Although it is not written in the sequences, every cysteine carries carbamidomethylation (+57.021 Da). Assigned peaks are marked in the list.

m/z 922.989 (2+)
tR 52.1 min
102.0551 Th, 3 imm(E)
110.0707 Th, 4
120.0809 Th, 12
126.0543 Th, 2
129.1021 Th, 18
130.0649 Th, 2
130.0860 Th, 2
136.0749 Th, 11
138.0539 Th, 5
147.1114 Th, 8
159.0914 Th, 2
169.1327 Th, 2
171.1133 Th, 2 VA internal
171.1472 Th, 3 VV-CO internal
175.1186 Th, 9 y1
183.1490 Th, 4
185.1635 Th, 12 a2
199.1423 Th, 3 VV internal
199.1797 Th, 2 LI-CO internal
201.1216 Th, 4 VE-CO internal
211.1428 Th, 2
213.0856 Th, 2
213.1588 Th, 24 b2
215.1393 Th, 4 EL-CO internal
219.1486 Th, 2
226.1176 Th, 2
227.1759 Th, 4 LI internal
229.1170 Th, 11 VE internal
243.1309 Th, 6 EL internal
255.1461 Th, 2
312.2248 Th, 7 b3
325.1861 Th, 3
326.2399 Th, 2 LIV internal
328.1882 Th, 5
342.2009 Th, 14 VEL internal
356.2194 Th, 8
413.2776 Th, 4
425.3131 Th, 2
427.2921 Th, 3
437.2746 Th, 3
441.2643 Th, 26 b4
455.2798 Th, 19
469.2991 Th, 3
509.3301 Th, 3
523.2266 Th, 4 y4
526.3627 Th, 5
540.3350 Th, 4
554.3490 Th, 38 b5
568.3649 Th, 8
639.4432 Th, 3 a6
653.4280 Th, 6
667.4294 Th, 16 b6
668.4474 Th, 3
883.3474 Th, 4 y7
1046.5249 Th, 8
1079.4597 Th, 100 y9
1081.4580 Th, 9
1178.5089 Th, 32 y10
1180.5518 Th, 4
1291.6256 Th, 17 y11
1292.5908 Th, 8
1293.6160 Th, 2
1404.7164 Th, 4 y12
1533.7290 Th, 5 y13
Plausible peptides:
  IVVELIVPVACEQGM[+31.9898]R - 85%
Chemical formula: C79H137N21O25S2
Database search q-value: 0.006
Residues whose order the peaks leave open: I1-V2, P8-V9, A10-E12, Q13-M15

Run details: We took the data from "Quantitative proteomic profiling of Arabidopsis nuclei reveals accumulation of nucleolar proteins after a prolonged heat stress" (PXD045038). Derived from Arabidopsis thaliana. The sample: strain: Col-0; material: seedling nuclei; time: 15-day-old seedlings; medium: MS medium with 1% sucrose; extract: nuclear protein extract. Protein cleavage by trypsin. The instrument in this experiment was Q Exactive Plus.